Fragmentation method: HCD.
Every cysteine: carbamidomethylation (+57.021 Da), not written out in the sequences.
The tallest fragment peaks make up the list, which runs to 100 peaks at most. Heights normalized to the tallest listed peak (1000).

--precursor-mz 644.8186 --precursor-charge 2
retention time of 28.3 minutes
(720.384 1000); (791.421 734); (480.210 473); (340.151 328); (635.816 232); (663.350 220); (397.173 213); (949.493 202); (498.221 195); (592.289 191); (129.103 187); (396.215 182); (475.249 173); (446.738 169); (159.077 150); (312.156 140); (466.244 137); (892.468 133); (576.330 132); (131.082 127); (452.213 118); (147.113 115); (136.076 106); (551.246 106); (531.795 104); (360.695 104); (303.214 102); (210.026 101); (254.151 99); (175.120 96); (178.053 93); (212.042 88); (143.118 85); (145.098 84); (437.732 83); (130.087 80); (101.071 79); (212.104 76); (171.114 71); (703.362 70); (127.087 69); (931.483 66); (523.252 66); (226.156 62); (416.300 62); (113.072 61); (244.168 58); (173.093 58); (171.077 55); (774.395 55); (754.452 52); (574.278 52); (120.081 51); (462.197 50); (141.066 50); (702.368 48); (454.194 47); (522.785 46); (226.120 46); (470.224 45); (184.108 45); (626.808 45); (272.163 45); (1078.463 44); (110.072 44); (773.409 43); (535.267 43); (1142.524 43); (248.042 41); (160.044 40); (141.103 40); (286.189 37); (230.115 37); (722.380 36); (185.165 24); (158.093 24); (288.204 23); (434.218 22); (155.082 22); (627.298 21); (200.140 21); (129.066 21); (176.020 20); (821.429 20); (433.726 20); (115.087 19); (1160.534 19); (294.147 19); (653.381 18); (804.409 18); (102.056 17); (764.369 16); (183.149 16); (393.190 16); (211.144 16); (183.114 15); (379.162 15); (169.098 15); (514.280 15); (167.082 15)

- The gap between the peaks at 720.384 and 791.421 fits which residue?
  Gap 71.037: alanine (A), residue mass 71.037.

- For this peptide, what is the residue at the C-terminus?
  Lysine, i.e. K.

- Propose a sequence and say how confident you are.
  [Gln->pyro-Glu]-QDLGTAGSCLRK (very strong, 99%)

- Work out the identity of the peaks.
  [(147.113, "y1"), (303.214, "y2"), (416.300, "y3"), (576.330, "y4"), (720.384, "y6"), (360.695, "y6++"), (791.421, "y7"), (396.215, "y7++"), (892.468, "y8"), (446.738, "y8++"), (949.493, "y9"), (475.249, "y9++"), (531.795, "y10++"), (340.151, "b3"), (397.173, "b4"), (498.221, "b5"), (1142.524, "b11"), (129.103, "y1-H2O"), (130.087, "y1-NH3"), (286.189, "y2-NH3"), (702.368, "y6-H2O"), (703.362, "y6-NH3"), (773.409, "y7-H2O"), (774.395, "y7-NH3"), (437.732, "y8-H2O++"), (931.483, "y9-H2O"), (466.244, "y9-H2O++"), (522.785, "y10-H2O++"), (379.162, "b4-H2O"), (480.210, "b5-H2O"), (551.246, "b6-H2O"), (312.156, "a3"), (470.224, "a5"), (635.816, "parent-H2O++"), (129.066, "int. AG"), (131.082, "int. GT-CO"), (141.066, "int. GT-H2O"), (143.118, "int. LG-CO"), (145.098, "int. TA-CO"), (155.082, "int. TA-H2O"), (159.077, "int. GT"), (171.114, "int. LG"), (173.093, "int. TA"), (212.104, "int. GTA-H2O"), (230.115, "int. GTA"), (254.151, "int. LGT-H2O"), (272.163, "int. LGT"), (101.071, "imm Q")]

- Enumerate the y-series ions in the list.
  y1, y2, y3, y4, y6, y7, y8, y9 and y10.

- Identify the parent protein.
  Collagen alpha-1(IV) chain (COL4A1, P02462), residues 1485 to 1496.

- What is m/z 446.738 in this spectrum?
  The annotation at m/z 446.738 is y8++, which stands for the last 8 residues (TAGSCLRK), charge 2+.